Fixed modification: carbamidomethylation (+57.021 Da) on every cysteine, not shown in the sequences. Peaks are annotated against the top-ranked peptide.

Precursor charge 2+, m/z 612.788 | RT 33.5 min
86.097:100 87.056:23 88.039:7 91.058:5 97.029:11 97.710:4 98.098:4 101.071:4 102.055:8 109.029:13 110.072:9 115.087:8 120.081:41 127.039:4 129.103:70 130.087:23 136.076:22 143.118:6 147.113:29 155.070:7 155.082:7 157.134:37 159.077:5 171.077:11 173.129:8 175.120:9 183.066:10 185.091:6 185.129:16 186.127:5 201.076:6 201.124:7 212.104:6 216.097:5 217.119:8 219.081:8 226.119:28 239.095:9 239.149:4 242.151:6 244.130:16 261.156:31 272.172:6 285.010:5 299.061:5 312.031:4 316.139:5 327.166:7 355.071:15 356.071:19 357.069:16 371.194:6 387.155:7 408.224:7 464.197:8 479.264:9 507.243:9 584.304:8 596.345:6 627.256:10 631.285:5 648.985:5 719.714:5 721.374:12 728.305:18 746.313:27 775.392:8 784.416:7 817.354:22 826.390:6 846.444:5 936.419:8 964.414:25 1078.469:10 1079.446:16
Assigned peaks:
y1 147.113
y2 261.156
y3 408.224
y4 479.264
b5 631.285
b6 746.313
b7 817.354
b8 964.414
b9 1078.469
y1-18 129.103
y1-17 130.087
y2-17 244.130
y7-17 846.444
b6-18 728.305
a1 88.039
a2 219.081
a8 936.419
Imm-L/I 86.097
Imm-N 87.056
Imm-F 120.081
First choice: DMDRLDAFNK
Confidence in the match: 0.99
Molecular formula: C51H81N15O18S; Monoisotopic mass: 1223.5605 Da; Cleavages seen: 5 of 9; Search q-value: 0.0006; Stretches of unproven order: D1-L5

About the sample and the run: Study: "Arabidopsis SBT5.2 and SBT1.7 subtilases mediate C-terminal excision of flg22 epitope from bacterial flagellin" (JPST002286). Enzyme: trypsin. The spectra come from Q Exactive, and fragmentation was by HCD.